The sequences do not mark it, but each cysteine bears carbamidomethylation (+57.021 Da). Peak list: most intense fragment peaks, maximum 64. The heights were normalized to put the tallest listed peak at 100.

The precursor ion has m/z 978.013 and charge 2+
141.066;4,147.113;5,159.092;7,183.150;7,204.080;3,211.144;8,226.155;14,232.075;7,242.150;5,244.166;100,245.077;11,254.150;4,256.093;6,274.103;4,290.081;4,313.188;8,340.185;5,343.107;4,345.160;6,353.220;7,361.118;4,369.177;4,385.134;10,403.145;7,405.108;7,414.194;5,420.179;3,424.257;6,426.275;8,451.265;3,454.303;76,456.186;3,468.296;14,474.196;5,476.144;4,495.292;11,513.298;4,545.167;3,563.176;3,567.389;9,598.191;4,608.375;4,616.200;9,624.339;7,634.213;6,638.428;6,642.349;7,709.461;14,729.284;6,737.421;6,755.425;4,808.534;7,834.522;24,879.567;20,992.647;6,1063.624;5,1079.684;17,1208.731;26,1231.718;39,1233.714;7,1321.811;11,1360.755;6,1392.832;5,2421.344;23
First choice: GTDECAIESIAVAAIPIPK (high, 99%)
PTMs: only the fixed ones
Share of listed intensity explained: 68%
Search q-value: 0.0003
From protein: Dipeptidyl peptidase 1 (Ctsc, P97821)
Protein's organism: Mus musculus
Precursor neutral mass: 1954.011 Da
Order not fixed by the main ion series: G1-D3, P16-I17
Fragment matches: y2 244.166, y4 454.303, y12 1208.731, y9 879.567, y11 1079.684, y2-H2O 226.155, y7 709.461, y13 1321.811, internal DE 245.077, b4-H2O 385.134, y5 567.389, b6-H2O 616.200, internal AVAA 313.188, internal IP 211.144, internal CA 232.075, internal DEC 405.108, b4 403.145, y8 808.534, internal IP-CO 183.150, internal AAIP 353.220, b3-H2O 256.093, internal CAI 345.160, b7-H2O 729.284, b6 634.213, y10 992.647, y6 638.428, y1 147.113, internal AVA 242.150, y14 1392.832, internal ECA-H2O 343.107, internal ECA 361.118, b3 274.103, b2-H2O 141.066, internal DECA 476.144, internal EC 290.081, b5 563.176, b5-H2O 545.167, internal CA-CO 204.080

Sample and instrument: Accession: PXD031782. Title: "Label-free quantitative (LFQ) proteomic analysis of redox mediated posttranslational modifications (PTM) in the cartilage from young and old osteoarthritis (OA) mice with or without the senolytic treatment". This sample is of Mus musculus origin. The digesting enzyme was trypsin. Data were collected on Q Exactive HF.